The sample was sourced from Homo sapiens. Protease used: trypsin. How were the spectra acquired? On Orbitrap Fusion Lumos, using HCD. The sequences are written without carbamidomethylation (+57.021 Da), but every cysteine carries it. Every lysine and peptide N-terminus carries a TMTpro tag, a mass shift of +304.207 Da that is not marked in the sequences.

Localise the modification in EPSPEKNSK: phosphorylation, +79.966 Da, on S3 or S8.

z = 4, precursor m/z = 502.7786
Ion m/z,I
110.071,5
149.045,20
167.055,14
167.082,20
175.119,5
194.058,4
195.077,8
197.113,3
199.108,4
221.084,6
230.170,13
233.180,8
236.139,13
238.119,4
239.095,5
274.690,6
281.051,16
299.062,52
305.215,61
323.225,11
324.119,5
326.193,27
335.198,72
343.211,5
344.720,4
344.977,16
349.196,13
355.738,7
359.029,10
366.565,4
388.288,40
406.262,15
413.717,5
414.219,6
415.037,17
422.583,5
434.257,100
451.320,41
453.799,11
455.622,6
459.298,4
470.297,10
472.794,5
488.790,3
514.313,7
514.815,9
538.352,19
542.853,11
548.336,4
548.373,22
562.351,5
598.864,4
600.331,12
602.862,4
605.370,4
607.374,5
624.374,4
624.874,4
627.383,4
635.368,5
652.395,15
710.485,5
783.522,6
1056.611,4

The fragment evidence, y2 at 538.352, y4^2 at 542.853 and y3 at 652.395, agrees with S3 but not with S8. Position of the modification: S3. Written out: EPS[+79.9663]PEKNSK.

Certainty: 0.99
Peak identities: whole tag at 305.215; a1 at 406.262; b1 at 434.257; y1 at 451.320; y2 at 538.352; y4^2 at 542.853; y5-NH3^2 at 598.864; b3-H3PO4 at 600.331; y5^2 at 607.374; y3-NH3 at 635.368; y3 at 652.395